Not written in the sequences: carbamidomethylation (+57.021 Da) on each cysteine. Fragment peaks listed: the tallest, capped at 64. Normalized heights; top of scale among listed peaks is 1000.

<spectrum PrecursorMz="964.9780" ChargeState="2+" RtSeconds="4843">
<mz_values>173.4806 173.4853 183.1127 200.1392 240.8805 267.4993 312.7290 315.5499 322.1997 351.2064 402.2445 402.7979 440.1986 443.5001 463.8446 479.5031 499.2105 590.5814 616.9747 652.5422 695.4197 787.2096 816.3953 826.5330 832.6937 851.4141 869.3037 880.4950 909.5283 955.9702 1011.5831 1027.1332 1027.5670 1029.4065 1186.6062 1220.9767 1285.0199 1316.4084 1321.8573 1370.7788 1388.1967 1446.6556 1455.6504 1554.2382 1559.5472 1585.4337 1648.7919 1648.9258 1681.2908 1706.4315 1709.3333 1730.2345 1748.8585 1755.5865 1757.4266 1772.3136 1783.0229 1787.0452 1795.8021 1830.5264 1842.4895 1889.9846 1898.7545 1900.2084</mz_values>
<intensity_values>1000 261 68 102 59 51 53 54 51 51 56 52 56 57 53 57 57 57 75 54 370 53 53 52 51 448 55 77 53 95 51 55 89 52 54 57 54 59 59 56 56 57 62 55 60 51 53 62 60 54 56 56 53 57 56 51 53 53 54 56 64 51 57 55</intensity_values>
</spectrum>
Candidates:
1. QVPGMTCQFANPPVQVR - 90%
Elemental formula: C83H133N25O24S2
Theoretical neutral mass: 1927.9397 Da
Error: +0.9 ppm
Bond coverage: 5 of 16
Organism: Chlamydomonas reinhardtii
What each peak is:
200.1392  a2
402.2445  y3
695.4197  y6
851.4141  y15(2+)
880.4950  y8
955.9702  p-H2O(2+)
1027.5670  y9

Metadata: The material is from Chlamydomonas reinhardtii. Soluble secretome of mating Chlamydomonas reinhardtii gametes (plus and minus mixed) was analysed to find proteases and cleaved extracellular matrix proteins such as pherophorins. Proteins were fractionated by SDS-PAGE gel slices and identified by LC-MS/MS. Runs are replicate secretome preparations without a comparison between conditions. Sample details: material: soluble secretome of mating gametes; extract: SDS-PAGE gel slice, tryptic digest. The peptides result from digestion with trypsin. The measurements used Orbitrap Fusion as the mass spectrometer and HCD for fragmentation.